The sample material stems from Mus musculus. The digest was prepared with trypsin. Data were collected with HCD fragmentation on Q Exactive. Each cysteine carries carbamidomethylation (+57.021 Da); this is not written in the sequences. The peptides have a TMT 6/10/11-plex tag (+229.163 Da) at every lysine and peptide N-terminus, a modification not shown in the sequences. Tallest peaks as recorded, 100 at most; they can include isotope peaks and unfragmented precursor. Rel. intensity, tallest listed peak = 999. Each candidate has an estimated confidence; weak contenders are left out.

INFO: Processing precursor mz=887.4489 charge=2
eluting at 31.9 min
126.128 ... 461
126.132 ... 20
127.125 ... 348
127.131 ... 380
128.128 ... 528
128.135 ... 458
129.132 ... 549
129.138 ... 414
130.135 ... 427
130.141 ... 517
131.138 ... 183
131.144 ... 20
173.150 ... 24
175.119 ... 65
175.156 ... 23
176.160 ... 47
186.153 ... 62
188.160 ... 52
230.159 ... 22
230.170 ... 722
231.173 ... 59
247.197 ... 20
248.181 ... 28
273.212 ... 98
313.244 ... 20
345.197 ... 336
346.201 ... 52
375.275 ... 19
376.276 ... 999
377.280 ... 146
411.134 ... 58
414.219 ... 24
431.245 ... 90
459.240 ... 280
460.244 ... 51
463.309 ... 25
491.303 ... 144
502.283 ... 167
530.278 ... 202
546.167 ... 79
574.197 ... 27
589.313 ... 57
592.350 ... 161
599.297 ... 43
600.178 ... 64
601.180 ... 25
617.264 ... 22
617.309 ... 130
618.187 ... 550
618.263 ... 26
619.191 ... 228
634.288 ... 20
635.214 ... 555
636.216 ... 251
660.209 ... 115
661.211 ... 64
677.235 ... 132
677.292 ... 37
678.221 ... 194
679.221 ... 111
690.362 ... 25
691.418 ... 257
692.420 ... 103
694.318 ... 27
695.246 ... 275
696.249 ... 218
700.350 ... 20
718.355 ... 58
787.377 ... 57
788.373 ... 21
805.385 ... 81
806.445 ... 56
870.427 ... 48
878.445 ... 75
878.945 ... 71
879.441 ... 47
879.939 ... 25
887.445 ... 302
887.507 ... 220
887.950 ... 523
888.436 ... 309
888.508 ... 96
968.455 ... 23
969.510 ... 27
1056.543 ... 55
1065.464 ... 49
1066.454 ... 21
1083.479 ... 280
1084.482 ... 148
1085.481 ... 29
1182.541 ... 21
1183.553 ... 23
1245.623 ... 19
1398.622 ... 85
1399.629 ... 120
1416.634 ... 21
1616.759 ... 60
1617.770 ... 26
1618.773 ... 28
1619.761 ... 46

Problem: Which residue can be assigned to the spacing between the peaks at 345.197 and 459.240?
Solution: The observed gap, 114.043, agrees with the residue mass of asparagine (N), 114.043.

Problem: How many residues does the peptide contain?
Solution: 12 residues long.

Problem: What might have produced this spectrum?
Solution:
  N[Deamidated]NASTSYDVTDK: 0.98

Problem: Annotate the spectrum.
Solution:
126.128 → reporter
126.132 → reporter
127.125 → reporter
127.131 → reporter
128.128 → reporter
128.135 → reporter
129.132 → reporter
129.138 → reporter
130.135 → reporter
130.141 → reporter
131.138 → reporter
131.144 → reporter
230.170 → cleaved tag
231.173 → cleaved tag 13C
345.197 → b1
346.201 → b1 13C
376.276 → y1
377.280 → y1 13C
431.245 → a2
459.240 → b2
460.244 → b2 13C
491.303 → y2
502.283 → a3
530.278 → b3
589.313 → a4
592.350 → y3
599.297 → b4-H2O
617.309 → b4
690.362 → a5
691.418 → y4
692.420 → y4 13C
700.350 → b5-H2O
718.355 → b5
787.377 → b6-H2O
805.385 → b6
806.445 → y5
878.445 → prec-H2O 2+
878.945 → prec-H2O 2+ 13C
879.441 → prec-H2O 2+ 13C2
879.939 → prec-H2O 2+ 13C3
887.445 → prec 2+
887.950 → prec 2+ 13C
968.455 → b7
969.510 → y6
1056.543 → y7
1065.464 → b8-H2O
1066.454 → b8-NH3
1083.479 → b8
1084.482 → b8 13C
1085.481 → b8 13C2
1182.541 → b9
1183.553 → b9 13C
1398.622 → b11
1399.629 → b11 13C

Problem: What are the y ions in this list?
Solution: y1, y2, y3, y4, y5, y6 and y7.